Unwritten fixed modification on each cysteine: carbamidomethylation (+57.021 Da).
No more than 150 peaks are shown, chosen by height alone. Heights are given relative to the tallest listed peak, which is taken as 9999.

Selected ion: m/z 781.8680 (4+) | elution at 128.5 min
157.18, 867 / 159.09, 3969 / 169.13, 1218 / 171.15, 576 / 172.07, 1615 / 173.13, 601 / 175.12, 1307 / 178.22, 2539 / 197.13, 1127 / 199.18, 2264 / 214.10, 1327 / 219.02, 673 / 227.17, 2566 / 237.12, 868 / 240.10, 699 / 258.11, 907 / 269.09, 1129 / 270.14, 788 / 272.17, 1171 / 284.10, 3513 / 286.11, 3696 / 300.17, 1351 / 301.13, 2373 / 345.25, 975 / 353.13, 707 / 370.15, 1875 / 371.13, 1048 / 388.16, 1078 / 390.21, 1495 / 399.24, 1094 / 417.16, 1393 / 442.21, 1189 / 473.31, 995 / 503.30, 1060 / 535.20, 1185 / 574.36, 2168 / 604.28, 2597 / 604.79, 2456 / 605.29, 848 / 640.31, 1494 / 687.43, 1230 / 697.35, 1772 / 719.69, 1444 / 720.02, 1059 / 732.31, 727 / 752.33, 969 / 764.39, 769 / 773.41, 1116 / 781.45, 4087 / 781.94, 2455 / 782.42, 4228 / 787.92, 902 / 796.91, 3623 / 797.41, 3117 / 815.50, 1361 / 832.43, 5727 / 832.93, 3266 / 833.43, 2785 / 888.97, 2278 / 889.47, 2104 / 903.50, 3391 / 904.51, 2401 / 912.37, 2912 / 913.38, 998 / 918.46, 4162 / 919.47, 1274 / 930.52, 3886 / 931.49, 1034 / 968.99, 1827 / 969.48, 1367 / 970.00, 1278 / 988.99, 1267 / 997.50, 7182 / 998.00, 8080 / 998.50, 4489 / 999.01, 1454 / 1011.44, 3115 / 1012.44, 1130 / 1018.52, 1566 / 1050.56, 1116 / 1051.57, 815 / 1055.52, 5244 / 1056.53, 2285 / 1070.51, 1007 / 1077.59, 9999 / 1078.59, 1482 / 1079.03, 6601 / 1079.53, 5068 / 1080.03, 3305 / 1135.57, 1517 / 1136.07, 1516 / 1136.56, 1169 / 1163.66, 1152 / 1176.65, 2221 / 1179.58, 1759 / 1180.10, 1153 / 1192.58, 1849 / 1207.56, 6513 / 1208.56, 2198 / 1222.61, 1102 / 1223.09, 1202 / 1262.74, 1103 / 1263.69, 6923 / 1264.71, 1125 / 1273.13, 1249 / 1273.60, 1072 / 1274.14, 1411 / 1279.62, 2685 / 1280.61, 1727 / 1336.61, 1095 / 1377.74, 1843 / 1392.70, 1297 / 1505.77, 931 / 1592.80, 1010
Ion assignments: 175.12 (y1) | 390.21 (y4) | 503.30 (y5) | 918.46 (y9) | 1055.52 (y10) | 1192.58 (y11) | 1279.62 (y12) | 640.31 (y12++) | 1392.70 (y13) | 1505.77 (y14) | 1592.80 (y15) | 796.91 (y15++) | 832.43 (y16++) | 888.97 (y17++) | 968.99 (y18++) | 997.50 (y19++) | 1079.03 (y20++) | 719.69 (y20+++) | 1135.57 (y21++) | 1222.61 (y23++) | 1273.13 (y24++) | 172.07 (b2) | 286.11 (b3) | 417.16 (b4) | 787.92 (y15-H2O++) | 988.99 (y19-NH3++) | 1070.51 (y20-NH3++) | 269.09 (b3-NH3) | 720.02 (y20+++ 13C) | 797.41 (y15++ 13C) | 832.93 (y16++ 13C) | 833.43 (y16++ 13C2) | 889.47 (y17++ 13C) | 919.47 (y9 13C) | 998.00 (y19++ 13C) | 998.50 (y19++ 13C2) | 1056.53 (y10 13C) | 1079.53 (y20++ 13C) | 1080.03 (y20++ 13C2) | 1136.07 (y21++ 13C)
Assignment: NGNMYTSSLYGCLASLLSHHSAQELAGSR
Confidence: very strong
Mods: only the fixed ones
Chemical formula: C131H206N40O45S2
Precursor mass error: -2.3 ppm
Explained intensity: 43%
Bond coverage: 21 of 28
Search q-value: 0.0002
Source protein: Hydroxymethylglutaryl-CoA synthase, mitochondrial (HMGCS2, P54868)
Position in protein: 378-406
Precursor neutral mass: 3123.443 Da
Termini: one end was not made by the enzyme
Stretches of unproven order: N1-G2, S21-E24, A26-S28

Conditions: The sample was obtained from Homo sapiens. Enzymatic digestion was performed using trypsin. Instrument = Orbitrap Fusion Lumos.